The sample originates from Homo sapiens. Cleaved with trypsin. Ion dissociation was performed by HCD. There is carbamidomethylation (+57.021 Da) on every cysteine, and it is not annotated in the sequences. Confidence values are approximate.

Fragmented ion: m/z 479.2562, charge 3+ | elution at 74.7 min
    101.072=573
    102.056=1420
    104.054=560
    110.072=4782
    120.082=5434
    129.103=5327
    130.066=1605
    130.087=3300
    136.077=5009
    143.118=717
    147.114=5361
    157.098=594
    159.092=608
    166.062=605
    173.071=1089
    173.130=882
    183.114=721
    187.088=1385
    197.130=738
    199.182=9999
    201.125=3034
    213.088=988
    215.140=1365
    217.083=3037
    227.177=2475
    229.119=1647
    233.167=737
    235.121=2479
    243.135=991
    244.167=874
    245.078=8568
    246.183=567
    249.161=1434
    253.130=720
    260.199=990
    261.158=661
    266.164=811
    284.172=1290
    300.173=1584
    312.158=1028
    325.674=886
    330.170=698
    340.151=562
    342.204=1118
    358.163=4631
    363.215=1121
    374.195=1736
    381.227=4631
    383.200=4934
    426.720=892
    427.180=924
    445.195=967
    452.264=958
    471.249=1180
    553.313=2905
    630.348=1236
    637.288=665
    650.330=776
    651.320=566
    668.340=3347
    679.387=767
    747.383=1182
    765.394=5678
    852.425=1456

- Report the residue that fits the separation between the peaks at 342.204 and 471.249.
  The residue mass of glutamate (E) is 129.043, which matches the gap of 129.045.

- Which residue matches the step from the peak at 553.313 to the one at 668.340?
  The match is asparagine (N) with deamidation: gap 115.027, residue mass 115.027.

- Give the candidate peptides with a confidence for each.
  * LLDELSPN[+0.9840]TAPHK (confidence 0.99)

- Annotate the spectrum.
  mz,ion
102.056,imm. E
110.072,imm. H
129.103,y1-H2O
130.087,y1-NH3
147.114,y1
173.130,int. LS-CO
183.114,int. LS-H2O
199.182,a2
201.125,int. LS
213.088,int. PN[+0.9840]
215.140,int. EL-CO
217.083,int. N[+0.9840]T
227.177,b2
229.119,int. LD
235.121,int. PH
243.135,int. EL
245.078,int. DE
266.164,y2-H2O
284.172,y2
312.158,int. ELS-H2O
330.170,int. ELS
340.151,int. LDE-H2O
342.204,b3
358.163,int. LDE
363.215,y3-H2O
374.195,y7-H2O²⁺
381.227,y3
383.200,y7²⁺
426.720,y8²⁺
445.195,int. DELS
452.264,y4
471.249,b4
553.313,y5
650.330,y6-H2O
668.340,y6
747.383,y7-H2O
765.394,y7
852.425,y8

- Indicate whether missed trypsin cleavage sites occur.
  Missed sites: 0.

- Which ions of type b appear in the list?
  b2, b3 and b4.

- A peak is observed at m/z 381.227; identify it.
  m/z: 381.227 | Ion: y3 | Description: the last 3 residues (PHK), charge 1+

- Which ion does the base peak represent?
  The annotation at m/z 199.182 is a2, which stands for the first 2 residues (LL), charge 1+, minus CO.